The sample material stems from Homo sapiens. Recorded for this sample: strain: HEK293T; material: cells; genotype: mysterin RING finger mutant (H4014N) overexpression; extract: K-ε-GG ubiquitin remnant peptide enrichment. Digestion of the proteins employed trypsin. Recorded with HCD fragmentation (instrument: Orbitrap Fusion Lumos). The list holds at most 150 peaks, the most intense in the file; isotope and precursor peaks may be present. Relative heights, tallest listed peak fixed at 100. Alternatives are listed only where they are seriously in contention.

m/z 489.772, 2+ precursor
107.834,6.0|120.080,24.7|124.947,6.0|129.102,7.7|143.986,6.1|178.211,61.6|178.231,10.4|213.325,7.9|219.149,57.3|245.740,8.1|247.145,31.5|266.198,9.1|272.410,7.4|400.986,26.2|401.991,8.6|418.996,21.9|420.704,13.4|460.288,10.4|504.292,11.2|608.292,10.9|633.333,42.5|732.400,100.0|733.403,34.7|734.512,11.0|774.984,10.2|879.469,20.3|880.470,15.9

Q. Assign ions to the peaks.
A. 504.292 is y3; 633.333 is y4; 732.400 is y5; 879.469 is y6; 247.145 is b2; 219.149 is a2; 120.080 is immonium F; 733.403 is y5 isotope; 880.470 is y6 isotope

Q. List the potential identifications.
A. VFVEK(+114.04)SR, very strong

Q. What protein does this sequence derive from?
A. Transmembrane protein 237 (TMEM237, Q96Q45), residues 179 to 185.

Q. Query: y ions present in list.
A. y3, y4, y5 and y6.

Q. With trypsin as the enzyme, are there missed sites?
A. Zero missed sites.